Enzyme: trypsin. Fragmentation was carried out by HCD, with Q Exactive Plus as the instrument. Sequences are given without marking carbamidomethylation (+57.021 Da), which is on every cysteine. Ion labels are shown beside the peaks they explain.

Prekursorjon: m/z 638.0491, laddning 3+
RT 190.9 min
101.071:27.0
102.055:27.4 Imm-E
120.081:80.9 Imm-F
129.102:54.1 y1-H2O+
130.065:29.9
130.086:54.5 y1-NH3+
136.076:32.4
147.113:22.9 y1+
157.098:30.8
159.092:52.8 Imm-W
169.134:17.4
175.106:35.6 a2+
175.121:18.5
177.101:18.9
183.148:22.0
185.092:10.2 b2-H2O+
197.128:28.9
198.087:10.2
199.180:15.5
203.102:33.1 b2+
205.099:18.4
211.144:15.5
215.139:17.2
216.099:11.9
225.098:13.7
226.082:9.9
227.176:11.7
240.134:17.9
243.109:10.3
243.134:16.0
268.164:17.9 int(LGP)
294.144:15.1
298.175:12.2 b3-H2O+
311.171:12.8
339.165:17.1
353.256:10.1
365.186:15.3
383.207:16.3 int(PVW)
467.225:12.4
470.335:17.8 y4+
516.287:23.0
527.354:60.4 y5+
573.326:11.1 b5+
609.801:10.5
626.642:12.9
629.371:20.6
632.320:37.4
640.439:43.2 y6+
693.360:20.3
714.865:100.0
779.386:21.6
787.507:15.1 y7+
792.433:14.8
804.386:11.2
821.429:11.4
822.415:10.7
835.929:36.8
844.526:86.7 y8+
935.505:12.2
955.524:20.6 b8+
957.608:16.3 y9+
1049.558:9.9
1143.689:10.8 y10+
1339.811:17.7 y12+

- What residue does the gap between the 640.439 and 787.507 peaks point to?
  Observed difference: 147.068. Matching residue: phenylalanine (F). Residue mass: 147.068.

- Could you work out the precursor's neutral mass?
  With 1.00728 as the proton mass, (m/z − 1.00728) × 3 = 1911.125 Da.

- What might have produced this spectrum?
  TTIEKPVWLGFLGPIIK [99%]

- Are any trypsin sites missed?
  No missed cleavages.

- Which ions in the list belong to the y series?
  y1, y4, y5, y6, y7, y8, y9, y10 and y12.

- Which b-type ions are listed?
  b2, b5 and b8.

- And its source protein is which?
  Ceruloplasmin (CP, P00450), residues 82 to 98.